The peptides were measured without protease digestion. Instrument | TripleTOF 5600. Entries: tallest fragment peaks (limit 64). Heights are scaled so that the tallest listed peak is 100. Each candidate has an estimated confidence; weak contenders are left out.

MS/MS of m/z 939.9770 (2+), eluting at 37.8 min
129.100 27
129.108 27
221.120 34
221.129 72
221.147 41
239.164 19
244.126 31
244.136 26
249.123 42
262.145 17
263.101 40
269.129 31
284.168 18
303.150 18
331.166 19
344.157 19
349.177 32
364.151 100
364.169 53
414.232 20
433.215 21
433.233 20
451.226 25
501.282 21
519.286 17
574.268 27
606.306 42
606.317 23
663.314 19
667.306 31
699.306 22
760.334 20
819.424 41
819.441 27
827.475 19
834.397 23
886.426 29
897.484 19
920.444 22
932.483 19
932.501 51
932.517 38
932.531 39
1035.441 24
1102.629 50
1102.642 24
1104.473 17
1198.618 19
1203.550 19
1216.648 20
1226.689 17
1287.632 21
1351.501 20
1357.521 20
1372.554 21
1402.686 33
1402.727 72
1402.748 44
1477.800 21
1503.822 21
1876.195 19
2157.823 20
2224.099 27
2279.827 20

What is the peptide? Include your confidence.
TFDIDANGILNVSAVDKS
Match confidence: near certain, 99%

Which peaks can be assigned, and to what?
221.129 [a(2)] | 249.123 [b(2)] | 331.166 [y(3)-H2O] | 349.177 [y(3)] | 364.151 [b(3)] | 519.286 [y(5)] | 606.306 [y(6)] | 819.424 [y(8)] | 932.501 [y(9)] | 1102.629 [y(11)] | 1216.648 [y(12)] | 1402.727 [y(14)]